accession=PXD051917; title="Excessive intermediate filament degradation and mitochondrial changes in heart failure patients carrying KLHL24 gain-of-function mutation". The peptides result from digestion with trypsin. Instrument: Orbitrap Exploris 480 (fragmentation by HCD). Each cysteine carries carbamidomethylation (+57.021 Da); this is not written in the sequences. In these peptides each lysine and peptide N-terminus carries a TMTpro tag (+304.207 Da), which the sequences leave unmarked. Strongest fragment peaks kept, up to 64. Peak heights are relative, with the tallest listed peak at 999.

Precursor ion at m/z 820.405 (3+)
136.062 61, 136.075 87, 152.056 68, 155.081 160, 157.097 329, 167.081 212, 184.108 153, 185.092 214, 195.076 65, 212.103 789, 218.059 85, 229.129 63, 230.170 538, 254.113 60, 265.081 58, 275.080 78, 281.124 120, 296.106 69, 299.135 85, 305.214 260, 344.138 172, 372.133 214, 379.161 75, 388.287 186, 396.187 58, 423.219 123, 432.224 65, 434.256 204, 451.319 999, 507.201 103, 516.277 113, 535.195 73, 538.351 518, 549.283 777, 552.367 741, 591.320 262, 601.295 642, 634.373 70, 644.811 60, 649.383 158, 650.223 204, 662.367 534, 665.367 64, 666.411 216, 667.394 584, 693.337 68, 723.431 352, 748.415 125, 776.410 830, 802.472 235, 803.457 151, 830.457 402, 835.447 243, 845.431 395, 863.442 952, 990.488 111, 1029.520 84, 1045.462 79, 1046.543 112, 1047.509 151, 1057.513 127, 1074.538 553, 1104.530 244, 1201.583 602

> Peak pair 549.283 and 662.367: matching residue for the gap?
The gap amounts to 113.084; the matching residue is leucine or isoleucine (L/I) at residue mass 113.084.

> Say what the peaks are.
y1 = 451.32; y2 = 552.37; y3 = 667.39; y4 = 830.46; y5 = 990.49; y6 = 1047.51; y7 = 1104.53; y8 = 1201.58; y8^2+ = 601.30; y9^2+ = 644.81; y10^2+ = 693.34; b1 = 434.26; b2 = 549.28; b3 = 662.37; b4 = 776.41; b5 = 863.44; b7 = 1074.54; y3-H2O = 649.38; b5-H2O = 845.43; b7-NH3 = 1057.51; a3 = 634.37; a4 = 748.42; a5 = 835.45; a7 = 1046.54; int(PG) = 155.08; int(SP-CO) = 157.10; int(SP-H2O) = 167.08; int(PN-CO) = 184.11; int(SP) = 185.09; int(PN) = 212.10; int(GC) = 218.06; int(GGC) = 275.08; int(NSP-H2O) = 281.12; int(NSP) = 299.14; int(PGGC) = 372.13; int(SPNP) = 396.19; int(PGGCY) = 535.20; int(PGGCYD) = 650.22; imm Y = 136.08; cleaved tag = 305.21

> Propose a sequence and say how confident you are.
1. EDLNSPNPSPGGCYDTK (99%)

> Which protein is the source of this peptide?
Phospholipase B-like 1 (PLBD1, Q6P4A8), residues 477 to 493.

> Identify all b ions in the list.
b1, b2, b3, b4, b5 and b7.

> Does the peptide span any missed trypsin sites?
No missed sites.

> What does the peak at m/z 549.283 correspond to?
m/z: 549.283 | Ion: b2 | Description: the first 2 residues (ED), charge 1+